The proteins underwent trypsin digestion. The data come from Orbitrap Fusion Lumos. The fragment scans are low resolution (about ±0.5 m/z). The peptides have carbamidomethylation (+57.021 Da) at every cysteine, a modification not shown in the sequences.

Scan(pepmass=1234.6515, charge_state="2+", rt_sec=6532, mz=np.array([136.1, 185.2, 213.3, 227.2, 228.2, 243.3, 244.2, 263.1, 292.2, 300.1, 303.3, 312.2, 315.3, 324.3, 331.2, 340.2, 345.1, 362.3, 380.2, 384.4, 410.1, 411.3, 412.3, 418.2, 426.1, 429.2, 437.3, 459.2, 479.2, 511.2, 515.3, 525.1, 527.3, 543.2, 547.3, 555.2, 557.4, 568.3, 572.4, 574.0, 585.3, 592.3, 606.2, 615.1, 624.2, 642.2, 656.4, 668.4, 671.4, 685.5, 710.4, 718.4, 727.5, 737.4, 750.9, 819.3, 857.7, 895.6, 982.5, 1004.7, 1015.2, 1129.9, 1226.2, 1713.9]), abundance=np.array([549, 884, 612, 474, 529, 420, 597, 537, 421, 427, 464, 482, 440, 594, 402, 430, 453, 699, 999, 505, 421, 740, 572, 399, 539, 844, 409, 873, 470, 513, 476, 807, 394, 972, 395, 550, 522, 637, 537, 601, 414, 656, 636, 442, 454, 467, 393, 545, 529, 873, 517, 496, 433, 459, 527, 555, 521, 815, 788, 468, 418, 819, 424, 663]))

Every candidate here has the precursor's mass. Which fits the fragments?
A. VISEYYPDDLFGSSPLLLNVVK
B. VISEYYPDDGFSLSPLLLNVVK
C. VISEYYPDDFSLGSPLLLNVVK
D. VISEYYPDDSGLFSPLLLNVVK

Pick D, VISEYYPDDSGLFSPLLLNVVK. Matched ions (b and y): 12 for A, 12 for B, 12 for C and 14 for D.

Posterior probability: 99%
Marked peaks: 136.1: Imm-Y | 185.2: a(2) | 213.3: b(2) | 228.2: y(2)-18 | 300.1: b(3) | 345.1: y(3) | 429.2: b(4) | 459.2: y(4) | 572.4: y(5) | 592.3: b(5) | 685.5: y(6) | 737.4: b(6)-18 | 857.7: y(16)^2 | 895.6: y(8) | 982.5: y(9) | 1713.9: y(16)